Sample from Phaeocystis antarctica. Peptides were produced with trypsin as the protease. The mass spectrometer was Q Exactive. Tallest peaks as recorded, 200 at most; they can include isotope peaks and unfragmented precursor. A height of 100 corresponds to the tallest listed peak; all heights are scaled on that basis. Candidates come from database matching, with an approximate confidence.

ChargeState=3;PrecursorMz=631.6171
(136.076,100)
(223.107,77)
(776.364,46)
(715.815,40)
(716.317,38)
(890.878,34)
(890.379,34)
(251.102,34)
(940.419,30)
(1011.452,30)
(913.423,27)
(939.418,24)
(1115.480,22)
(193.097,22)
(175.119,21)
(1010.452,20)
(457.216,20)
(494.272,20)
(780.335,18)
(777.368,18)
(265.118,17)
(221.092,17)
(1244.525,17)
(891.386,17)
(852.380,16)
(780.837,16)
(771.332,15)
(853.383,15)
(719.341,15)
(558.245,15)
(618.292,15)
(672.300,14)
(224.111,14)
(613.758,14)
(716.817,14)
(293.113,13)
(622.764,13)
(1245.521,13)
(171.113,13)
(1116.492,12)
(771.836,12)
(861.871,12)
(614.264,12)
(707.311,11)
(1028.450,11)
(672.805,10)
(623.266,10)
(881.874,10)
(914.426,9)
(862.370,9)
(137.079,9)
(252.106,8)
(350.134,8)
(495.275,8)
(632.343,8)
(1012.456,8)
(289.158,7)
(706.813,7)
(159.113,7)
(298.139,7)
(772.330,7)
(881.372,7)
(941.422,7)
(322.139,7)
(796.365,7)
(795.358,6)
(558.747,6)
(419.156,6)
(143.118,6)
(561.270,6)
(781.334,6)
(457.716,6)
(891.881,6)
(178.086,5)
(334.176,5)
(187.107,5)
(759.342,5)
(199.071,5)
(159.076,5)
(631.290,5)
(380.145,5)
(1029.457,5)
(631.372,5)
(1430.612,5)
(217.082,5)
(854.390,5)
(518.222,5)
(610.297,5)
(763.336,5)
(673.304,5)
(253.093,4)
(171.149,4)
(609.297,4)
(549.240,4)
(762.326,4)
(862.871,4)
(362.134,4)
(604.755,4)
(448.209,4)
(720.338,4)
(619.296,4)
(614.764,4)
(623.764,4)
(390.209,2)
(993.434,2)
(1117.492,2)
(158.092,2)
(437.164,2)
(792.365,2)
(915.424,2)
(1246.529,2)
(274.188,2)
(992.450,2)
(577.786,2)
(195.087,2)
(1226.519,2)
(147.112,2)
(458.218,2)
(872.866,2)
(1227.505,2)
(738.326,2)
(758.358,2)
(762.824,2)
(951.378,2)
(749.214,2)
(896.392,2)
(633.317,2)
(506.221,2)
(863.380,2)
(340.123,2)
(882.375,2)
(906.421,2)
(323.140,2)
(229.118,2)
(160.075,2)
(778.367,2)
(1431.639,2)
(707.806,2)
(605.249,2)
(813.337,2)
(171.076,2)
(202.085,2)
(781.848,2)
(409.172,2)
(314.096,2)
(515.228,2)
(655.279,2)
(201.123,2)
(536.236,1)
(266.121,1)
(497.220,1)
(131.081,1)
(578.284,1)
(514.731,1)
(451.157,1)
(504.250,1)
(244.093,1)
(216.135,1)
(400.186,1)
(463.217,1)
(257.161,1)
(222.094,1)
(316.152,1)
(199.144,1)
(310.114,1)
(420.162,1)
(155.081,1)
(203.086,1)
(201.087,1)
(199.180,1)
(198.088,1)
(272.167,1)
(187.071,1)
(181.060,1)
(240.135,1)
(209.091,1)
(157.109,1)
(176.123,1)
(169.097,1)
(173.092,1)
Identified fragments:
131.081  int. GT-CO
136.076  Imm-Y
137.079  Imm-Y isotope
143.118  a2
157.109  y1-H2O
158.092  y1-NH3
159.076  int. GT
159.113  int. SV-CO
169.097  int. SV-H2O
171.113  b2
175.119  y1
176.123  y1 isotope
187.107  int. SV
193.097  int. GY-CO
195.087  int. HG
199.071  int. ES-H2O
201.123  int. VE-CO
217.082  int. ES
221.092  int. GY
222.094  int. GY isotope
229.118  int. VE
253.093  int. DH
265.118  int. YE-CO
266.121  int. YE-CO isotope
289.158  y2
293.113  int. YE
298.139  int. ESV-H2O
310.114  int. DHG
316.152  int. ESV
334.176  b3
340.123  int. SDH
350.134  int. GYE
362.134  int. YES-H2O
380.145  int. YES
390.209  y3
437.164  int. GYES
448.209  y9-H2O++
457.216  y9++
457.716  y9++ isotope
458.218  y9++ 2nd isotope
463.217  b4
504.250  y4
514.731  y10++
515.228  y10++ isotope
549.240  y11-H2O++
558.245  y11++
558.747  y11++ isotope
561.270  y5
613.758  y12-H2O++
614.264  y12-H2O++ isotope
614.764  y12-H2O++ 2nd isotope
618.292  y6
619.296  y6 isotope
622.764  y12++
623.266  y12++ isotope
623.764  y12++ 2nd isotope
672.300  y13++
672.805  y13++ isotope
673.304  y13++ 2nd isotope
706.813  y14-H2O++
707.311  y14-H2O++ isotope
715.815  y14++
716.317  y14++ isotope
716.817  y14++ 2nd isotope
719.341  y7
720.338  y7 isotope
758.358  y8-H2O
759.342  y8-NH3
771.332  y15-H2O++
771.836  y15-H2O++ isotope
776.364  y8
777.368  y8 isotope
778.367  y8 2nd isotope
780.335  y15++
780.837  y15++ isotope
781.334  y15++ 2nd isotope
861.871  y16++
862.370  y16++ isotope
862.871  y16++ 2nd isotope
863.380  y16++ 3rd isotope
881.372  y17-H2O++
881.874  y17-NH3++
882.375  y17-NH3++ isotope
890.379  y17++
890.878  y17++ isotope
891.386  y17++ 2nd isotope
891.881  y17++ 3rd isotope
896.392  y9-NH3
913.423  y9
914.426  y9 isotope
915.424  y9 2nd isotope
1028.450  y10
1029.457  y10 isotope
1115.480  y11
1116.492  y11 isotope
1117.492  y11 2nd isotope
1226.519  y12-H2O
1227.505  y12-NH3
1244.525  y12
1245.521  y12 isotope
1246.529  y12 2nd isotope
1430.612  y14
Match: IGYESVESDHGTGGNTNR (prob. 99%)
Modified residues: none; Molecular formula: C76H117N25O32; Theoretical neutral mass: 1891.8296 Da; Explained intensity: 68%; Cleavages seen: 17 of 17; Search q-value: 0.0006; Neutral mass: 1891.829 Da; Stretches of unproven order: none